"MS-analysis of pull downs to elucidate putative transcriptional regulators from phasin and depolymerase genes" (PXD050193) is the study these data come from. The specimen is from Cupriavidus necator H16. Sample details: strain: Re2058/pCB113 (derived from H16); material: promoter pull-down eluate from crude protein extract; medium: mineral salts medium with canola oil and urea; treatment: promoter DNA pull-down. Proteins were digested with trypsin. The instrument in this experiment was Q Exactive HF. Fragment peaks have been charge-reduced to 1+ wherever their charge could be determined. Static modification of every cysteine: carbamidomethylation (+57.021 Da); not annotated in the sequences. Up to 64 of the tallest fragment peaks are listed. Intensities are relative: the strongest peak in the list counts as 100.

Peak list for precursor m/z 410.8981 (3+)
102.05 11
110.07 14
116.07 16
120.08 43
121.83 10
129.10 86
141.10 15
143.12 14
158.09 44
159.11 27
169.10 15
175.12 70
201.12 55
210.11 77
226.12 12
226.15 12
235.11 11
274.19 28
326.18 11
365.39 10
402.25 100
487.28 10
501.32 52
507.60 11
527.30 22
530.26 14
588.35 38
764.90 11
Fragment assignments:
y1: 175.12
y2: 274.19
y3: 402.25
y4: 501.32
y5: 588.35
b5: 530.26
y1-NH3: 158.09
b3-H2O: 326.18
int(LS): 201.12
Imm-E: 102.05
Hits:
1. TNKGELSVQVR [0.99]
Calculated monoisotopic mass: 1229.6728 Da | Precursor mass error: -0.3 ppm | Intensity explained: 50% | Bonds covered: 6 of 10 | Organism: Cupriavidus necator | Order taken from the database: T1-E5